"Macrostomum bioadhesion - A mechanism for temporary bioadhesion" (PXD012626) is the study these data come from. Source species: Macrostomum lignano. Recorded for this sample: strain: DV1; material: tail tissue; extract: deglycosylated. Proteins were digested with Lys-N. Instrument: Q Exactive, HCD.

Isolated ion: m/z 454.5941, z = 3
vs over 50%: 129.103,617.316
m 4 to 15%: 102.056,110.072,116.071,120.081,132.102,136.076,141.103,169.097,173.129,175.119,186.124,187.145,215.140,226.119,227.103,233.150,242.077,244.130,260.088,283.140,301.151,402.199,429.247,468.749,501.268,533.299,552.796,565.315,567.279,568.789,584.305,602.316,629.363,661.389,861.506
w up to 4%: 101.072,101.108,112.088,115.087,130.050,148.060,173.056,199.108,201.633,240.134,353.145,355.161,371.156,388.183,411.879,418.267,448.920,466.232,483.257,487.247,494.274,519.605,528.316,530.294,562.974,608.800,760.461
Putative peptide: KDGSITVKDGKTL - 99%
Molecular formula: C58H104N16O21 | Precursor mass error: +3.1 ppm | Intensity explained: 33% | Bonds covered: 10 of 12 | Precursor neutral mass: 1360.760 Da
Annotation: 132.10 is y1, 233.15 is y2, 418.27 is y4, 533.30 is y5, 661.39 is y6, 760.46 is y7, 861.51 is y8, 244.13 is b2, 301.15 is b3, 388.18 is b4, 501.27 is b5, 602.32 is b6, 565.32 is b11 2+, 215.14 is y2-H2O, 226.12 is b2-H2O, 227.10 is b2-NH3, 283.14 is b3-H2O, 371.16 is b4-NH3, 483.26 is b5-H2O, 584.31 is b6-H2O, 101.11 is a1, 448.92 is precursor-NH3 3+, 242.08 is internal DGS-H2O, 260.09 is internal DGS, 402.20 is internal DGKT, 429.25 is internal KDGK